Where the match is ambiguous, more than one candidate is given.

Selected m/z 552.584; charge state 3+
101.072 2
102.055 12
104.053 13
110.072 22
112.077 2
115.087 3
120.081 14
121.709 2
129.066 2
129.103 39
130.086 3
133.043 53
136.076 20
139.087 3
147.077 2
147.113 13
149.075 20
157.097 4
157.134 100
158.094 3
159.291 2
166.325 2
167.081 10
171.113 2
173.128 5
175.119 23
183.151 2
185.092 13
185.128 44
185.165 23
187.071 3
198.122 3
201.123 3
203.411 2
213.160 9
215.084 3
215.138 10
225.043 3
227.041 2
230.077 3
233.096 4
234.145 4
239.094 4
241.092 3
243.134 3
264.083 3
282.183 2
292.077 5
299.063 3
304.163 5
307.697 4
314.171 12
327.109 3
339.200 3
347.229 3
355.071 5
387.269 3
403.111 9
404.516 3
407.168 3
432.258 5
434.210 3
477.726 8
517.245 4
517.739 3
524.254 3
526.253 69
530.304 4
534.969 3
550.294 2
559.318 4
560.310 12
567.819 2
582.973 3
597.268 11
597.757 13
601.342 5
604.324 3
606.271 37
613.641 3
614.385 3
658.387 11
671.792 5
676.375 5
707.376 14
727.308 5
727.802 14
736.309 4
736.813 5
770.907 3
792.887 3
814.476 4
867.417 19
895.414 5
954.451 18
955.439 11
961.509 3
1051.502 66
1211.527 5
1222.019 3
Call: ALEMC[+57.0215]PSC[+57.0215]FQKER, firm
Mods: carbamidomethylation on C5 and carbamidomethylation on C8
Source protein: Tetratricopeptide repeat protein 1 (TTC1, Q99614)
Taxon: Homo sapiens
Order not fixed by the main ion series: A1-L2
Marked peaks:
175.119,y1
304.163,y2
432.258,y3
560.310,y4
707.376,y5
867.417,y6
434.210,y6²⁺
954.451,y7
477.726,y7²⁺
1051.502,y8
526.253,y8²⁺
1211.527,y9
606.271,y9²⁺
671.792,y10²⁺
736.309,y11²⁺
185.128,b2
314.171,b3
158.094,y1-NH3
517.245,y8-H2O²⁺
517.739,y8-NH3²⁺
597.268,y9-H2O²⁺
597.757,y9-NH3²⁺
727.308,y11-H2O²⁺
727.802,y11-NH3²⁺
157.134,a2
157.097,internal PS-CO
167.081,internal PS-H2O
185.092,internal PS
215.138,internal LE-CO
243.134,internal LE
264.083,internal MC[+57.0215]-CO
292.077,internal MC[+57.0215]
101.072,Imm-Q
102.055,Imm-E
104.053,Imm-M
120.081,Imm-F
133.043,Imm-C(cam)
736.813,y11²⁺ 13C

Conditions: Organism(s): Homo sapiens. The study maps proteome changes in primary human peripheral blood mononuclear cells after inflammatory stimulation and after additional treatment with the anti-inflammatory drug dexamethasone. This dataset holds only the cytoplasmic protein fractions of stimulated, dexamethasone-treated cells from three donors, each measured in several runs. The sample: material: peripheral blood mononuclear cells; treatment: inflammatory stimulation plus dexamethasone; extract: cytoplasmic proteins. The digestion used trypsin. Fragmented by HCD.